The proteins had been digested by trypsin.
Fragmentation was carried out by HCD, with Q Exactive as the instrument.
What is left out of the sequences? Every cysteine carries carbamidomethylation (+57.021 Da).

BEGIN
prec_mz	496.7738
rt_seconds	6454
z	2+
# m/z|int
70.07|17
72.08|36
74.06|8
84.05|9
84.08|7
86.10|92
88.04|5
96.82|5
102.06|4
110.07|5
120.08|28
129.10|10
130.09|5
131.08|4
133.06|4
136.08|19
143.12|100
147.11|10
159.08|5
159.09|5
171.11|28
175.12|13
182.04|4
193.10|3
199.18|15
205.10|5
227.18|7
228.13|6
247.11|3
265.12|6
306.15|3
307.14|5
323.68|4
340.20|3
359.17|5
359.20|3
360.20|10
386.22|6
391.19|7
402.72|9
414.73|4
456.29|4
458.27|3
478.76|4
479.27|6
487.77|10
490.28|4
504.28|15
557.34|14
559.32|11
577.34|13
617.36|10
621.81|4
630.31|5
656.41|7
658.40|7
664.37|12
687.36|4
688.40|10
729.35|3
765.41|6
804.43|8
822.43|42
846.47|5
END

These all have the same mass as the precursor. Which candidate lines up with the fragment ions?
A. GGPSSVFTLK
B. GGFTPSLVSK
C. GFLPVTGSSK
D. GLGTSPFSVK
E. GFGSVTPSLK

D, i.e. GLGTSPFSVK.

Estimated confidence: confident, 99%
Assigned peaks:
- imm. P, 70.07
- imm. V, 72.08
- imm. T, 74.06
- imm. K-NH3, 84.08
- imm. L/I, 86.10
- imm. F, 120.08
- y1-H2O, 129.10
- y1-NH3, 130.09
- GT-CO internal, 131.08
- a2, 143.12
- y1, 147.11
- GT internal, 159.08
- b2, 171.11
- b3, 228.13
- y6-H2O++, 323.68
- y8-H2O++, 402.72
- parent-H2O++, 487.77
- y5-H2O, 559.32
- y5, 577.34
- y6, 664.37
- b8-H2O, 729.35
- y7, 765.41
- y8-H2O, 804.43
- y8, 822.43